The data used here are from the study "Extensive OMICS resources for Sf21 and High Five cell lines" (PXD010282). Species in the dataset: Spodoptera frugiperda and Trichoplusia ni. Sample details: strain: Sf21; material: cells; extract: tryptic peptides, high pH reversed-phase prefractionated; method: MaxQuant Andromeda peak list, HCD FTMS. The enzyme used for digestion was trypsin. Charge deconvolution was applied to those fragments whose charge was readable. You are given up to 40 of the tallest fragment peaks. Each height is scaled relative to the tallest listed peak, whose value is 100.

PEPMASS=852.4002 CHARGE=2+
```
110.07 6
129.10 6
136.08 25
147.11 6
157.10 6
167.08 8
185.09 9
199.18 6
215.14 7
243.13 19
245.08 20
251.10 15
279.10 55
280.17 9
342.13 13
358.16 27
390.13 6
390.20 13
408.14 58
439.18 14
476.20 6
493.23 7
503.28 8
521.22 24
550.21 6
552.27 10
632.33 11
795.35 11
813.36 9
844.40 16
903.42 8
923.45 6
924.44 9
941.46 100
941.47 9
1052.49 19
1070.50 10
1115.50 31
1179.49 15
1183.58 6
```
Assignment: YDELIEPPDEINEK, probability 0.99
Modifications: none; Formula: C75H114N16O29; Share of listed intensity explained: 79%; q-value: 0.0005; Precursor neutral mass: 1702.786 Da; Residues the ladder does not order: Y1-D2, P8-D9, N12-E13
Matched peaks: 147.11 [y1 +K] | 390.20 [y3 +NE] | 503.28 [y4 +I] | 632.33 [y5 +E] | 844.40 [y7 +PD] | 941.46 [y8 +P] | 1070.50 [y9 +E] | 1183.58 [y10 +I] | 279.10 [b2 +YD] | 408.14 [b3 +E] | 521.22 [b4 +L] | 129.10 [y1-H2O] | 923.45 [y8-H2O] | 924.44 [y8-NH3] | 1052.49 [y9-H2O] | 390.13 [b3-H2O] | 251.10 [a2] | 493.23 [a4] | 215.14 [int EL-CO] | 243.13 [int EL] | 245.08 [int DE] | 342.13 [int PDE] | 358.16 [int DEL] | 439.18 [int EPPD] | 552.27 [int PPDEI] | 136.08 [imm. Y]